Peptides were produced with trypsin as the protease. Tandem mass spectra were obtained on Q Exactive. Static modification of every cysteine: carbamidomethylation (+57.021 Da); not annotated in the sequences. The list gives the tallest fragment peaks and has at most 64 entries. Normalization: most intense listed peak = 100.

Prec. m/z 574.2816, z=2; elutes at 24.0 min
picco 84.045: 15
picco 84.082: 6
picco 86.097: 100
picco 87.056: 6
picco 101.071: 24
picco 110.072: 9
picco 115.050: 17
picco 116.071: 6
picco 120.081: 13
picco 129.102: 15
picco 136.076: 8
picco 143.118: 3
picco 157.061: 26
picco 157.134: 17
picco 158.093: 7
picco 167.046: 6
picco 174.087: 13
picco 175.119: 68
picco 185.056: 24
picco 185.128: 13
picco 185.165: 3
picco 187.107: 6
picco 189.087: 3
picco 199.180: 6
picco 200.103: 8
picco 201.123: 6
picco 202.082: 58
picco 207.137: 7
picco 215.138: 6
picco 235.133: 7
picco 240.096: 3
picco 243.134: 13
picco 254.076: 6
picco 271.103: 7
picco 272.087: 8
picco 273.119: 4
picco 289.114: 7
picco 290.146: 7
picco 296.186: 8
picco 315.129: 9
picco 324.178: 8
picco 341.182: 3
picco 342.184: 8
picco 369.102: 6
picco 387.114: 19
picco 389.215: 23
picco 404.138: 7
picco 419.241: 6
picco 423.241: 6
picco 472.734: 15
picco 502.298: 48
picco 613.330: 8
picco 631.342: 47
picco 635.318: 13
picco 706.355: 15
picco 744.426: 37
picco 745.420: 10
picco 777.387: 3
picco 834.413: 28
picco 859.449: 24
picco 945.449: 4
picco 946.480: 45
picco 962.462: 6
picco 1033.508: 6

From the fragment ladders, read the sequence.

The precursor at m/z 574.2816 with charge 2+ has a neutral mass of 1146.549 Da.

Start at 19.018 (water plus a proton) and follow the y series from the C-terminus:
y1 175.119: +156.101 = R
y2 290.146: +115.027 = D
y3 389.215: +99.069 = V
y4 502.298: +113.083 = L/I
y5 631.342: +129.044 = E
y6 744.426: +113.084 = L/I
y7 859.449: +115.023 = D
y8 946.480: +87.031 = S
Step from the last y ion to MH+: 201.08 = a gap that could be N + S

b ions, from the N-terminus, starting at a proton (1.007):
b2 202.082: +201.075 = a gap that could be N + S
b3 289.114: +87.032 = S
b4 404.138: +115.024 = D

These steps get as far as <gap 201.075>SDLELVDR, leaving the gaps open. Any L could be I.

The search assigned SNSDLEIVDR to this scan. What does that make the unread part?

- SN: calculated 201.075, observed 201.075
The whole peptide comes to 1146.552 Da, against 1146.549 measured.

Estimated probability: 0.99
Fragment annotation: y1 = 175.12 | y2 = 290.15 | y3 = 389.22 | y4 = 502.30 | y5 = 631.34 | y6 = 744.43 | y7 = 859.45 | y8 = 946.48 | b2 = 202.08 | b3 = 289.11 | b4 = 404.14 | y1-NH3 = 158.09 | y2-NH3 = 273.12 | y5-H2O = 613.33 | b2-NH3 = 185.06 | b3-H2O = 271.10 | b3-NH3 = 272.09 | b4-NH3 = 387.11 | a2 = 174.09 | internal-LE-CO = 215.14 | internal-LE = 243.13 | imm. E-H2O = 84.05 | imm. L/I = 86.10 | imm. N = 87.06